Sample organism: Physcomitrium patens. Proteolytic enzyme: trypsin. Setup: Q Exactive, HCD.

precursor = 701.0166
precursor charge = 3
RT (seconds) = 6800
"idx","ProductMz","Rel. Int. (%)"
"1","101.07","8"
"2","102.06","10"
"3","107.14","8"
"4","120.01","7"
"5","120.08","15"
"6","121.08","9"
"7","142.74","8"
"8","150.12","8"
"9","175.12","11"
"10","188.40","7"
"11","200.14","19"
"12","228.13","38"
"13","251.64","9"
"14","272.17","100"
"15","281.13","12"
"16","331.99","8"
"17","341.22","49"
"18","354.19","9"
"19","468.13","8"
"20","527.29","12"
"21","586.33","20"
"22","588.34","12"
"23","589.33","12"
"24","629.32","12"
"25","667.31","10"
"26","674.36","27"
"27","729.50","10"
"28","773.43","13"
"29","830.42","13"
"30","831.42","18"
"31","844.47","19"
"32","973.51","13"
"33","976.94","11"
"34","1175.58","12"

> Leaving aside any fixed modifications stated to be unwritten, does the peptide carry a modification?
None.

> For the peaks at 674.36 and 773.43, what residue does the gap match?
The match is valine (V): gap 99.07, residue mass 99.07.

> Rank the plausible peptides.
- RLEQFVAEQQNEIEDPR | 99%

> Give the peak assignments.
mz,ion
101.07,imm. Q
102.06,imm. E
120.08,imm. F
175.12,y1
272.17,y2
527.29,b4
629.32,y5
674.36,b5
773.43,b6
844.47,b7
973.51,b8

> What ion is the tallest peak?
What appears at m/z 272.17 is y2, namely the last 2 residues (PR), charge 1+.